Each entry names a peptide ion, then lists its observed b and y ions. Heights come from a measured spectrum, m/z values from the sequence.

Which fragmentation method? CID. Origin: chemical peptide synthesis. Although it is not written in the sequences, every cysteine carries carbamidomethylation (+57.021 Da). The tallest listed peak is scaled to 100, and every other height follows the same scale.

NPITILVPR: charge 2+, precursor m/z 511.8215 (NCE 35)
• 175.119|100 y1
• 212.103|6 b2
• 272.172|20 y2
• 325.187|23 b3
• 371.240|40 y3
• 406.274|6 y7^2
• 426.235|11 b4
• 454.800|14 y8^2
• 484.324|49 y4
• 539.319|6 b5
• 597.408|29 y5
• 652.403|20 b6
• 698.456|51 y6
• 751.471|9 b7
• 811.540|6 y7

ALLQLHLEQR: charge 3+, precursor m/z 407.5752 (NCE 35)
• 185.128|38 b2
• 298.213|6 b3
• 303.178|4 y2
• 341.685|4 y5^2
• 398.227|19 y6^2
• 462.257|19 y7^2
• 518.799|100 y8^2
• 575.341|8 y9^2

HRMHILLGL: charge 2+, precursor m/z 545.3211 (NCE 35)
• 189.123|2 y2
• 281.637|1 b4^2
• 294.167|3 b2
• 302.207|7 y3
• 338.179|11 b5^2
• 394.721|56 b6^2
• 415.292|5 y4
• 425.208|1 b3
• 451.263|100 b7^2
• 479.774|46 b8^2
• 528.376|10 y5
• 562.267|9 b4
• 665.434|2 y6
• 675.351|16 b5
• 788.435|21 b6
• 796.475|3 y7
• 901.519|2 b7
• 958.540|2 b8

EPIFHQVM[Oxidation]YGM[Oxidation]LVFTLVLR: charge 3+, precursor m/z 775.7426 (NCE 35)
• 288.203|5 y2
• 374.739|1 y6^2
• 387.271|9 y3
• 424.274|2 y7^2
• 480.816|1 y8^2
• 499.742|2 b8^2
• 500.355|13 y4
• 554.333|4 y9^2
• 582.844|2 y10^2
• 601.403|36 y5
• 609.784|3 b10^2
• 624.314|2 b5
• 664.376|5 y11^2
• 683.302|13 b11^2
• 737.893|6 y12^2
• 739.844|25 b12^2
• 748.472|100 y6
• 752.373|5 b6
• 787.428|2 y13^2
• 789.378|10 b13^2
• 847.540|28 y7
• 851.441|3 b7
• 862.912|4 b14^2
• 913.436|7 b15^2
• 919.986|2 y15^2
• 960.624|13 y8
• 969.978|9 b16^2
• 993.521|5 y16^2
• 998.476|4 b8
• 1019.512|7 b17^2
• 1050.063|3 y17^2
• 1076.054|6 b18^2
• 1107.659|4 y9
• 1164.681|3 y10
• 1218.561|1 b10
• 1327.744|1 y11

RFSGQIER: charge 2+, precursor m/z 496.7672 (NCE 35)
• 175.119|66 y1
• 304.177|11 b2
• 391.209|5 b3
• 417.246|5 y3
• 448.230|8 b4
• 576.289|39 b5
• 602.326|11 y5
• 689.373|79 b6
• 818.416|100 b7
• 836.426|53 y7

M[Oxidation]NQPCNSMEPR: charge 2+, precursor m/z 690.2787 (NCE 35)
• 262.086|11 b2
• 272.172|24 y2
• 390.144|27 b3
• 401.214|9 y3
• 447.184|1 y7^2
• 495.710|3 y8^2
• 532.255|4 y4
• 559.740|3 y9^2
• 616.761|1 y10^2
• 619.287|8 y5
• 647.228|3 b5
• 733.330|4 y6
• 761.271|4 b6
• 848.303|2 b7
• 893.360|2 y7
• 979.343|5 b8
• 990.413|100 y8
• 1108.386|22 b9
• 1118.472|6 y9

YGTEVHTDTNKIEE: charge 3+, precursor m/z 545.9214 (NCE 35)
• 221.092|10 b2
• 277.103|3 y2
• 322.140|2 b3
• 344.158|2 b6^2
• 390.187|2 y3
• 394.682|1 b7^2
• 451.182|3 b4
• 452.196|3 b8^2
• 475.227|6 y8^2
• 502.720|8 b9^2
• 518.282|3 y4
• 593.291|44 y10^2
• 623.789|1 b11^2
• 632.325|5 y5
• 657.812|15 y11^2
• 680.331|7 b12^2
• 687.310|2 b6
• 708.336|47 y12^2
• 733.373|9 y6
• 736.847|100 y13^2
• 744.852|12 b13^2
• 848.400|6 y7
• 949.447|5 y8

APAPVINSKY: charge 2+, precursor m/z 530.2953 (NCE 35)
• 169.097|18 b2
• 182.081|8 y1
• 240.134|25 b3
• 310.176|4 y2
• 312.671|3 y5^2
• 337.187|2 b4
• 397.208|4 y3
• 410.732|31 y7^2
• 436.255|12 b5
• 439.758|11 b9^2
• 446.250|48 y8^2
• 494.777|39 y9^2
• 511.251|12 y4
• 549.340|10 b6
• 624.335|14 y5
• 663.382|5 b7
• 723.404|8 y6
• 750.414|5 b8
• 820.456|100 y7
• 878.509|15 b9
• 891.493|29 y8
• 988.546|1 y9

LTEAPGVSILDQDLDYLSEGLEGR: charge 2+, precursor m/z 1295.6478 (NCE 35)
• 531.289|8 y5
• 660.331|5 y6
• 668.361|4 b7
• 683.828|2 y12^2
• 747.363|23 y7
• 755.393|1 b8
• 860.447|13 y8
• 861.913|4 y15^2
• 868.477|3 b9
• 981.562|4 b10
• 1023.511|19 y9
• 1088.542|100 y20^2
• 1096.589|4 b11
• 1124.061|26 y21^2
• 1138.537|13 y10
• 1188.582|4 y22^2
• 1224.647|4 b12
• 1239.106|1 y23^2
• 1251.622|11 y11
• 1339.674|3 b13
• 1366.649|11 y12
• 1452.758|3 b14
• 1494.707|13 y13
• 1567.785|6 b15
• 1609.734|20 y14
• 1722.818|19 y15
• 1730.848|6 b16
• 1835.902|5 y16
• 1843.932|5 b17
• 1922.934|17 y17
• 1930.964|1 b18

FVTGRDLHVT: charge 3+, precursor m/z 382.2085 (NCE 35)
• 120.066|9 y1
• 219.134|33 y2
• 247.144|17 b2
• 348.192|2 b3
• 370.706|3 y6^2
• 399.217|3 y7^2
• 449.741|100 y8^2
• 463.746|8 b8^2
• 469.277|1 y4
• 499.275|13 y9^2
• 513.280|6 b9^2

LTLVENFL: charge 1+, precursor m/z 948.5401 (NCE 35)
• 328.223|1 b3
• 393.213|1 y3
• 427.292|7 b4
• 522.256|12 y4
• 556.334|14 b5
• 621.324|12 y5
• 670.377|29 b6
• 734.408|12 y6
• 817.445|100 b7
• 835.456|10 y7